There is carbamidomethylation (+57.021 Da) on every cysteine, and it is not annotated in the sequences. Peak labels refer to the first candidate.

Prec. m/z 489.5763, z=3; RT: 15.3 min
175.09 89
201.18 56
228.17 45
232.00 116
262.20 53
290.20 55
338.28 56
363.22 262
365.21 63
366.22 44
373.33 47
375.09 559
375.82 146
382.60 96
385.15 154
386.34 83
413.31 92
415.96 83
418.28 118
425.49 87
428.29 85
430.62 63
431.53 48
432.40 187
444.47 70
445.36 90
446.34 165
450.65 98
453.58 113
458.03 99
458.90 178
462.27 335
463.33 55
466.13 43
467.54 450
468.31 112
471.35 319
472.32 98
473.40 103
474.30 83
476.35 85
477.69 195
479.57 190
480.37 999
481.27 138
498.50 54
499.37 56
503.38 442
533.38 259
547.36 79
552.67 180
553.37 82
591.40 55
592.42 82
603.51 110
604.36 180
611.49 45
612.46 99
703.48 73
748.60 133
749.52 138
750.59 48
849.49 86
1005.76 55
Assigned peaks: 175.09 y1 | 228.17 a2 | 262.20 y2 | 363.22 y3 | 382.60 y7^2 | 432.40 b7^2 | 458.90 b8-18^2 | 462.27 y4 | 463.33 y4 M+1 | 467.54 b8^2 | 503.38 b9^2 | 533.38 y5 | 552.67 b10^2 | 603.51 b11^2 | 604.36 y6 | 703.48 b6
Call: VRNDAFCAAVTSR
Reliability: 0.99
Mods: only the fixed ones; Elemental formula: C60H99N21O20S; Calculated mass: 1465.7096 Da; Intensity explained: 33%; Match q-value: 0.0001; Organism: Trypanosoma brucei; Stretches of unproven order: V1-F6

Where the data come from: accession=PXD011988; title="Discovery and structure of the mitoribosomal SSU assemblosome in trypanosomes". Sample organism: Trypanosoma brucei brucei TREU927. The protein sample was treated with trypsin for digestion. The spectra were recorded on LTQ Orbitrap Elite. MS2 resolution: low (0.5 m/z tolerance).